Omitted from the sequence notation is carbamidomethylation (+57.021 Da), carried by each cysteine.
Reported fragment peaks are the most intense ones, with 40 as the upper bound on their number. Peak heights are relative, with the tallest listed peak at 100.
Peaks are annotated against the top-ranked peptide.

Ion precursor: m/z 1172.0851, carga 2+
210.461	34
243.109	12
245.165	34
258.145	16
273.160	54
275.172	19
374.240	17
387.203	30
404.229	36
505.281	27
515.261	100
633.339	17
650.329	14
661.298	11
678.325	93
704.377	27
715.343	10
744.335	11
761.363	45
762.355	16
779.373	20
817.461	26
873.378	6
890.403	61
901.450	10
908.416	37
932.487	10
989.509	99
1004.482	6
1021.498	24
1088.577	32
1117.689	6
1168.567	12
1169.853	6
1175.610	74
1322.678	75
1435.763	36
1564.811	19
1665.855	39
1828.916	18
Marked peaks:
b4	515.26
y9	989.51
b5	678.33
y12	1322.68
y11	1175.61
b7-H2O	890.40
b2	273.16
b6-H2O	761.36
y15	1665.86
b7	908.42
y13	1435.76
a2	245.17
y10	1088.58
b3	387.20
y6	704.38
y4	505.28
y7	817.46
b8	1021.50
b6	779.37
y2	275.17
y14	1564.81
y16	1828.92
y3	374.24
y5	633.34
y2-NH3	258.15
a5	650.33
b9	1168.57
internal-NQ	243.11
b5-NH3	661.30
y8	932.49
b8-NH3	1004.48
Peptide call: [+26.0157]-VFNQYTELFSVGDLAQMVQK
Assignment confidence: likely
Measured neutral mass: 2342.156 Da

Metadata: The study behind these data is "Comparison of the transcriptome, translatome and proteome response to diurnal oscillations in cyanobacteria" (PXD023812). The specimen is from Synechocystis sp. PCC 6803 substr. GT-I. Recorded for this sample: strain: PCC 6803 substrain GT-I; material: cells; medium: BG-11; setting: turbidostat photobioreactor, artificial day-night light regime, 7% CO2. Proteolytic enzyme: trypsin. Instrument = Q Exactive HF; fragmentation = HCD.